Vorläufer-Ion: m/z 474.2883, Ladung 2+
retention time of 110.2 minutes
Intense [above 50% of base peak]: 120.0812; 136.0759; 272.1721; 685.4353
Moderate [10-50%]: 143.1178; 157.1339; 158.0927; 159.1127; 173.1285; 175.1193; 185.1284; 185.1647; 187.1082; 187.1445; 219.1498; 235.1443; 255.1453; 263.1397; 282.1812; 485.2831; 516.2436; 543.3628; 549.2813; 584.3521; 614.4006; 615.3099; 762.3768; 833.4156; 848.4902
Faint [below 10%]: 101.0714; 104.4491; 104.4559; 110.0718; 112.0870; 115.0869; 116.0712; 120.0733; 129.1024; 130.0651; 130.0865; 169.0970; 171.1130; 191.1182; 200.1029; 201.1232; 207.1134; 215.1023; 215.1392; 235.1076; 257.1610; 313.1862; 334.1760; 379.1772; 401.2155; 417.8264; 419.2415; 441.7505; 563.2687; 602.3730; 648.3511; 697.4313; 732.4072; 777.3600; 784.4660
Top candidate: VYAAGLVVR, 99%
Mods: none; Bond coverage: 5 of 8; Protein: Carbamoyl phosphate synthase small chain (carA, A0ABR4R9T1); Species: Bordetella bronchiseptica; Measured neutral mass: 946.562 Da; Residues whose order the peaks leave open: G5-V8
What each peak is: 112.0870 is imm R-NH3; 136.0759 is imm Y; 158.0927 is y(1)-NH3; 175.1193 is y(1); 200.1029 is internal AAG; 235.1443 is a(2); 257.1610 is y(2)-NH3; 263.1397 is b(2); 313.1862 is internal AAGL; 334.1760 is b(3); 543.3628 is y(5); 614.4006 is y(6); 685.4353 is y(7); 848.4902 is y(8)
Likely interfering peptide: LAFVDEPR (2+), giving 185.1284 is b(2); 272.1721 is y(2); 401.2155 is y(3); 516.2436 is y(4); 615.3099 is y(5); 762.3768 is y(6); 833.4156 is y(7)

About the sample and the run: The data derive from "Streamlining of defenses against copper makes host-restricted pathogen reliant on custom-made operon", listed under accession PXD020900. Taxonomy: Bordetella bronchiseptica. The sample: material: cells; medium: Stainer-Scholte medium. Proteolysis was carried out with trypsin. Measurements were performed with Q Exactive as the instrument.